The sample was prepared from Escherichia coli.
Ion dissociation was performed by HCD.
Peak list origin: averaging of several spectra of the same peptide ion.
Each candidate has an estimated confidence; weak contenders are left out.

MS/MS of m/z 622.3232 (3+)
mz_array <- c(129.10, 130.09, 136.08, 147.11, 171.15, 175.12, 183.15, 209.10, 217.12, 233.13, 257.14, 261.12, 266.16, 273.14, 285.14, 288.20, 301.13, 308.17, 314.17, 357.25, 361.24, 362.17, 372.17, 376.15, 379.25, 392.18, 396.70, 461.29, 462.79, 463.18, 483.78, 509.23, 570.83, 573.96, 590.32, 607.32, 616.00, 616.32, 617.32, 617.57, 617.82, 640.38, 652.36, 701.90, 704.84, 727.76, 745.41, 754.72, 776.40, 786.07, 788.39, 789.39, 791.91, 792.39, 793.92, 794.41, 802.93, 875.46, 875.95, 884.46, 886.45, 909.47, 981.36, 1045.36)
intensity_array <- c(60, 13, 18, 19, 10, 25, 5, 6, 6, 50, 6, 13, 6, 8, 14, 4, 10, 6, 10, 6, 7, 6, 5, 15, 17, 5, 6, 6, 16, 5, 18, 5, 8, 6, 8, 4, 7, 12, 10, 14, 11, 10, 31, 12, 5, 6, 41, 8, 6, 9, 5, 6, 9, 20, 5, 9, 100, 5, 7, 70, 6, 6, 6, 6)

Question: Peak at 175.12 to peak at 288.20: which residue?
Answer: The residue matching the gap of 113.08 is leucine or isoleucine (L/I), residue mass 113.08.

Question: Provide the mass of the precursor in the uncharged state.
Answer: 1863.948 Da = 3 × (m/z − 1.00728).

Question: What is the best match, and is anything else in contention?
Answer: PYDSVYSEKRPPGTLR [0.99]

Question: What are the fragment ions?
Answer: {"175.12": "y1 +R", "288.20": "y2 +L", "640.38": "y6", "462.79": "y8^2+ +KR", "570.83": "y10^2+ +SE", "652.36": "y11^2+ +Y", "701.90": "y12^2+ +V", "745.41": "y13^2+ +S", "802.93": "y14^2+ +D", "884.46": "y15^2+ +Y", "261.12": "b2 +PY", "376.15": "b3 +D", "463.18": "b4 +S", "789.39": "b14^2+", "793.92": "y14-H2O^2+", "794.41": "y14-NH3^2+", "875.46": "y15-H2O^2+", "875.95": "y15-NH3^2+", "233.13": "a2", "616.32": "parent-H2O^3+", "136.08": "Y immonium"}

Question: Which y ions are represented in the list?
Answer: y1, y2, y6, y8, y10, y11, y12, y13, y14 and y15.

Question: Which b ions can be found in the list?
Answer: b2, b3, b4 and b14.

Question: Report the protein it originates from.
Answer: Putrescine export system permease protein SapC (sapC, P0AGH5), residues 2 to 17.